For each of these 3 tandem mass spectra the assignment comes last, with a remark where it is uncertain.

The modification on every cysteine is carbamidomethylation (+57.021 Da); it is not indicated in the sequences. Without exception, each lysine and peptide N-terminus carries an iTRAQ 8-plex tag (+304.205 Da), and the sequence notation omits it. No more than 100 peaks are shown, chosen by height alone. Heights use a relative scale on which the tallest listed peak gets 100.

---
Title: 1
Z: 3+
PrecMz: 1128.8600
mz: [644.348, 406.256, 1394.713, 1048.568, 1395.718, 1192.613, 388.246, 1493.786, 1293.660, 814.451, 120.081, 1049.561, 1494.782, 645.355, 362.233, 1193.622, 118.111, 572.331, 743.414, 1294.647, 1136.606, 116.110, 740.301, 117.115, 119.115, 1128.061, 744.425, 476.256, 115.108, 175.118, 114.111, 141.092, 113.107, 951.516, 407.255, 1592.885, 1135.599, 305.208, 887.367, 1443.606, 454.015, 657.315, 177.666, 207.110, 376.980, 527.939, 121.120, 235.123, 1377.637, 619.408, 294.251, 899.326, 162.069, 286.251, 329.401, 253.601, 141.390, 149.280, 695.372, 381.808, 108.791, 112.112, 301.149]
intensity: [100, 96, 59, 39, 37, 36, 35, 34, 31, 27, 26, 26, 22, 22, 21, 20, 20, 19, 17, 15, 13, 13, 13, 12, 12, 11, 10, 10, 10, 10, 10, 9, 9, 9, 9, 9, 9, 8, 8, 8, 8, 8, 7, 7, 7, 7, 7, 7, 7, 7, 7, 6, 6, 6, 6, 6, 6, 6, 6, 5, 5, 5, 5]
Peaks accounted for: 175.118 y1 +R, 644.348 y5, 743.414 y6 +V, 814.451 y7 +A, 951.516 y8 +H, 476.256 y8²⁺, 1048.568 y9 +P, 1135.599 y10 +S, 1192.613 y11 +G, 1293.660 y12 +T, 1394.713 y13 +T, 1493.786 y14 +V, 406.256 b1 +T, 572.331 b3-H3PO4, 113.107 reporter, 114.111 reporter, 115.108 reporter, 116.110 reporter, 117.115 reporter, 118.111 reporter, 119.115 reporter, 121.120 reporter, 645.355 y5 isotope, 1136.606 y10 isotope, 1193.622 y11 isotope, 1395.718 y13 isotope, 1494.782 y14 isotope
Top candidate: TPS(ph)PTNSDDESFEVVTTGSPHAVPSWVR picked at isotope +1 [leaning] / TPS(ph)PTN(deam)SDDESFEVVTTGSPHAVPSWVR [doubtful]
Protein match: Uncharacterized protein (PHATRDRAFT_43205, B7FQZ6)
Neutral mass: 3383.558 Da (M+1 peak)

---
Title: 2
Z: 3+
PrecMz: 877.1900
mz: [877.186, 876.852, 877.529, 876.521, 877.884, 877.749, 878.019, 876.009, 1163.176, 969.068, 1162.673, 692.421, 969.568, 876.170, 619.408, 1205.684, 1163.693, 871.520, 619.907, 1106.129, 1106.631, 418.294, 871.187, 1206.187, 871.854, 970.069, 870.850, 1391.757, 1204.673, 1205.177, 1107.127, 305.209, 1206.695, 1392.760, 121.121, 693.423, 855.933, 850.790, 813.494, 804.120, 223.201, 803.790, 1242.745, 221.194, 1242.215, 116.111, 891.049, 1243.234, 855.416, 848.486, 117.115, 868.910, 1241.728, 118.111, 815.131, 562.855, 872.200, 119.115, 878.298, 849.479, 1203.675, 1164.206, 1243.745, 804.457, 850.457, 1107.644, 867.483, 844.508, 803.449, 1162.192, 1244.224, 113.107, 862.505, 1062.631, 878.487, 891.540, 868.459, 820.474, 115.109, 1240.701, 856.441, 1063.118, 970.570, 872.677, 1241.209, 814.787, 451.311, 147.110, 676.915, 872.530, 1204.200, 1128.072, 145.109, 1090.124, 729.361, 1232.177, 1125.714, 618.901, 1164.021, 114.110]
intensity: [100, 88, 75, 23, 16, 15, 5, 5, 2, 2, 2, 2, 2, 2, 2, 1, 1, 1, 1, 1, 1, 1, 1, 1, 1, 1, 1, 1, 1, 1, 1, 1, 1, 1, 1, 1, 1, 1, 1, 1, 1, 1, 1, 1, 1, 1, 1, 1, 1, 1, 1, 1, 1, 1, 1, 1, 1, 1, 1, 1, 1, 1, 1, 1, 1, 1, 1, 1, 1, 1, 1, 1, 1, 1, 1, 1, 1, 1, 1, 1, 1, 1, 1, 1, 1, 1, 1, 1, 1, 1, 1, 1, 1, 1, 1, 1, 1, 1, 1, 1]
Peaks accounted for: 451.311 y1 +K, 692.421 y4 +PSG, 562.855 y5²⁺ +K, 619.408 y6²⁺ +L, 676.915 y7²⁺ +D, 891.049 y11²⁺, 1062.631 y14²⁺ +NQT, 1106.129 y15²⁺ +S, 418.294 b1 +I, 848.486 b5, 1205.684 b8 +PFL, 1391.757 b10 +AD, 969.068 b12²⁺ +LK, 870.850 precursor-H2O³⁺, 876.852 precursor³⁺, 113.107 reporter, 114.110 reporter, 115.109 reporter, 116.111 reporter, 117.115 reporter, 118.111 reporter, 119.115 reporter, 121.121 reporter, 619.907 y6²⁺ isotope, 693.423 y4 isotope, 871.187 precursor-H2O³⁺ isotope, 871.520 precursor-H2O³⁺ 2nd isotope, 871.854 precursor-H2O³⁺ 3rd isotope, 877.186 precursor³⁺ isotope, 969.568 b12²⁺ isotope, 970.069 b12²⁺ 2nd isotope, 970.570 b12²⁺ 3rd isotope, 1106.631 y15²⁺ isotope, 1107.127 y15²⁺ 2nd isotope, 1206.695 b8 isotope, 1392.760 b10 isotope
Top candidate: ISNQTPFLADLKPSGK picked at isotope +1 [confident]
Share of listed intensity explained: 57%
Bond coverage: 9 of 15
Protein match: dihydroxy-acid dehydratase (PHATRDRAFT_20547, B7G0B2)
Neutral mass: 2628.548 Da (M+1 peak)
Order taken from the database: N3-T5, P6-L8, P13-G15

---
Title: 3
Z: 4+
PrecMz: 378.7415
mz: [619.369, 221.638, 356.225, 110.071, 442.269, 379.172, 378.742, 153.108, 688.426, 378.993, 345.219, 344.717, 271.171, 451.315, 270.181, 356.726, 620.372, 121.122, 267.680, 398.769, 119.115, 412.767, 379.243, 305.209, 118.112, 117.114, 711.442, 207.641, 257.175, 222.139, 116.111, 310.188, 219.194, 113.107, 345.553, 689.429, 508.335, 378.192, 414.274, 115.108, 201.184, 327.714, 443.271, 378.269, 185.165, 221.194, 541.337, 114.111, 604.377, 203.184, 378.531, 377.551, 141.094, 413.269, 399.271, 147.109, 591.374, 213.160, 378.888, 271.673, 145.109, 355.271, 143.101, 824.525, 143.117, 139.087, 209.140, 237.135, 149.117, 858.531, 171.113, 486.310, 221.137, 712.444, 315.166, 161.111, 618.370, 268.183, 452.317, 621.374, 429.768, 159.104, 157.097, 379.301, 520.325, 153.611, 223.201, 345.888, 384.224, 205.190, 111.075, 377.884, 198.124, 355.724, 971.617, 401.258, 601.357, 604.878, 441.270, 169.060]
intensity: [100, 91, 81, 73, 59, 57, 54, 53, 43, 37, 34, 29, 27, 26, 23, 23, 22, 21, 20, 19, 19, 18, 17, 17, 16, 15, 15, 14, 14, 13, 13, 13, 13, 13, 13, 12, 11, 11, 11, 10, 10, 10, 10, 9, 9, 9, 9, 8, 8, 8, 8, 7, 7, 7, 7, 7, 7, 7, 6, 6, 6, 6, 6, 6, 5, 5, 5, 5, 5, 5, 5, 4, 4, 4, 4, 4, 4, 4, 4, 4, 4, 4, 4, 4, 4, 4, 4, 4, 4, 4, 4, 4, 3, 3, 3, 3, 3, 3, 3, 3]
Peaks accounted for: 451.315 y1 +K, 508.335 y2 +G, 591.374 y3 +T(-h2o), 688.426 y4 +P, 344.717 y4²⁺, 401.258 y5²⁺ +L, 858.531 y6 +G, 429.768 y6²⁺, 971.617 y7 +L, 486.310 y7²⁺, 442.269 b1 +H, 221.638 b1²⁺, 541.337 b2 +V, 271.171 b2²⁺, 327.714 b3²⁺ +L, 711.442 b4 +G, 356.225 b4²⁺, 824.525 b5 +L, 412.767 b5²⁺, 414.274 a1, 378.742 precursor⁴⁺, 143.117 internal LG-CO, 171.113 internal LG, 185.165 internal VL-CO, 213.160 internal VL, 270.181 internal VLG, 110.071 imm(H), 305.209 intact tag, 113.107 reporter, 114.111 reporter, 115.108 reporter, 116.111 reporter, 117.114 reporter, 118.112 reporter, 119.115 reporter, 121.122 reporter, 111.075 imm(H) isotope, 222.139 b1²⁺ isotope, 271.673 b2²⁺ isotope, 356.726 b4²⁺ isotope, 378.993 precursor⁴⁺ isotope, 379.243 precursor⁴⁺ 2nd isotope, 413.269 b5²⁺ isotope, 443.271 b1 isotope, 452.317 y1 isotope, 689.429 y4 isotope, 712.444 b4 isotope
Top candidate: HVLGLPT(-h2o)GK [fairly confident]
Share of listed intensity explained: 61%
Bond coverage: 8 of 8
Protein match: Nitrate reductase (Q5EZ46)
Neutral mass: 1510.937 Da
Order taken from the database: none

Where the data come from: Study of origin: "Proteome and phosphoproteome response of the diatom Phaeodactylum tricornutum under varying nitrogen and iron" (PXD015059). Source organism: Phaeodactylum tricornutum. The digestion used trypsin. Source instrument: LTQ Orbitrap Velos.